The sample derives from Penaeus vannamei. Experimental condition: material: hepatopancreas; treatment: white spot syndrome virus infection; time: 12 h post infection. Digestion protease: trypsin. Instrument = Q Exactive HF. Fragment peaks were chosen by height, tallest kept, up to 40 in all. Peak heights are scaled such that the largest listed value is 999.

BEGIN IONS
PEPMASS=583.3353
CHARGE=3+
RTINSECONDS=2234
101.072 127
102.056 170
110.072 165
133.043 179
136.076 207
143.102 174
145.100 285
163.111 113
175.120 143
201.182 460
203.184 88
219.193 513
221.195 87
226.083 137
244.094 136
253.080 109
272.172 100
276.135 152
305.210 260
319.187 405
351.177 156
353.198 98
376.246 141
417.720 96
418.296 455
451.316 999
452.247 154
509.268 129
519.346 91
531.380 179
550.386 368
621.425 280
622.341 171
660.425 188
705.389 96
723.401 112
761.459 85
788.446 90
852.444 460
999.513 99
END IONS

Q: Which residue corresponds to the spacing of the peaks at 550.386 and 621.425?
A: The step is 71.039; alanine (A) has residue mass 71.037 and matches it.

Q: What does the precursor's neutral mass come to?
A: By the relation M = (m/z − 1.00728) × 3, M is 1746.984 Da.

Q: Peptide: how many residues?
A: Length: 10 residues.

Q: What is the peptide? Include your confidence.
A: [iTRAQ8plex]-M[Oxidation]GLTEFQAVK[iTRAQ8plex]
Confidence: high

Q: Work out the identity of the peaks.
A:
101.072 → imm. Q
102.056 → imm. E
305.210 → cleaved tag
451.316 → y1
452.247 → b1
509.268 → b2
550.386 → y2
621.425 → y3
705.389 → b4-H2O
723.401 → b4
788.446 → b5-CH4SO
852.444 → b5
999.513 → b6